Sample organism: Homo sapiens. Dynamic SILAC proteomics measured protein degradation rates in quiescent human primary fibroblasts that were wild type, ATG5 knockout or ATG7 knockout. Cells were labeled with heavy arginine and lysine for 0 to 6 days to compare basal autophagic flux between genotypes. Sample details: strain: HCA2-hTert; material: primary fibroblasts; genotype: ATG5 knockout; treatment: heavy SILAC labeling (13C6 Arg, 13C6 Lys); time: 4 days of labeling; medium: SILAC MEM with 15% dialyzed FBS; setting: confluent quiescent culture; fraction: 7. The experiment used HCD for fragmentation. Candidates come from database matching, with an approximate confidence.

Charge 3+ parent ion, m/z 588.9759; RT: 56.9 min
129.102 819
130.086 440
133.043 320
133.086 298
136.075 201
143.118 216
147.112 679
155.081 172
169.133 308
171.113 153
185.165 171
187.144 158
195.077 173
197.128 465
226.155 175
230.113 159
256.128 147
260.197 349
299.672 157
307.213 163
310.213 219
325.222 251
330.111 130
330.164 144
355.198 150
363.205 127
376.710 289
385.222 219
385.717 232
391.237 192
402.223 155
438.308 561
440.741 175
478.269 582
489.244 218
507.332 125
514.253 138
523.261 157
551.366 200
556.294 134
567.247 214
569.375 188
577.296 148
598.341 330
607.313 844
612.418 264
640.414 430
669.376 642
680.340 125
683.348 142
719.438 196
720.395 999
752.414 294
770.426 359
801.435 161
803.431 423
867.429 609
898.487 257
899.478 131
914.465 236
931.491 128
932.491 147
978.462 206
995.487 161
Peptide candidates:
1) KPVIC(+57.02)ATQM(+15.99)LESMIK | almost certain
Mods: carbamidomethylation on C5 and oxidation on M9; Chemical formula: C75H133N19O23S3; Precursor mass error: +4.2 ppm; Intensity explained: 71%; Protein: Pyruvate kinase PKM (PKM, P14618); Location: 322-336
Assignments:
147.11,y1
260.20,y2
391.24,y3
478.27,y4
607.31,y5
720.40,y6
867.43,y7
995.49,y8
226.16,b2
325.22,b3
438.31,b4
598.34,b5
299.67,b5^2+
669.38,b6
770.43,b7
385.72,b7^2+
898.49,b8
523.26,b9^2+
129.10,y1-H2O
130.09,y1-NH3
803.43,y7-CH4SO
931.49,y8-CH4SO
978.46,y8-NH3
489.24,y8-H2O^2+
307.21,b3-H2O
752.41,b7-H2O
376.71,b7-H2O^2+
440.74,b8-H2O^2+
514.25,b9-H2O^2+
169.13,internal PV-CO
197.13,internal PV
230.11,internal TQ
310.21,internal PVI
330.16,internal LES
133.04,Imm-C(cam)
932.49,y8-CH4SO isotope